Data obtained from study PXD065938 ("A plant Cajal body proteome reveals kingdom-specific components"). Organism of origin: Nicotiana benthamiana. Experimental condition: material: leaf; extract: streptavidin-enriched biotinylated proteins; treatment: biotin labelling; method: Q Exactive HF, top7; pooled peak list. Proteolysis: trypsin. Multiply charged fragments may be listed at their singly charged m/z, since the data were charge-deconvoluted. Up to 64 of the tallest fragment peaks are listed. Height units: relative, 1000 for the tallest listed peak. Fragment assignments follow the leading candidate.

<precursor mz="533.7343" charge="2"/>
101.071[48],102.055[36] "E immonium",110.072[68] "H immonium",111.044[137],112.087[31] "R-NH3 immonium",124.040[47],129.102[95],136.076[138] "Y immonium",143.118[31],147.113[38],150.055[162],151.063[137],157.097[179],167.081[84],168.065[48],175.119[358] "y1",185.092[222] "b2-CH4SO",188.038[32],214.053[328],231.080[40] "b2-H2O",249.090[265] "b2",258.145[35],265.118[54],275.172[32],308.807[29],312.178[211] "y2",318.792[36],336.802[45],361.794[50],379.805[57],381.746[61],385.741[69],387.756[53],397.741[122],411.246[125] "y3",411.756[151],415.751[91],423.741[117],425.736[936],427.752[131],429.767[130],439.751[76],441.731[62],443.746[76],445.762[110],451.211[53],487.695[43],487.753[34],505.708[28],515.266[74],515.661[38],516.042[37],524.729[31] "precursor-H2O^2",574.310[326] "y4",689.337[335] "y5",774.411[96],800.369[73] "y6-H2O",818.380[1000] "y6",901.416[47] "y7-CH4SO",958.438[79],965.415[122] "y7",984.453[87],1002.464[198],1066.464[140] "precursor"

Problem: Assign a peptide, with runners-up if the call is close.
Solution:
1. TM[Oxidation]EDYVHR (confident)

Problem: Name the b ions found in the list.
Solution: b2.

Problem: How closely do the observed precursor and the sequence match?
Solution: That is an error of -0.8 ppm, since the calculated m/z is 533.7347.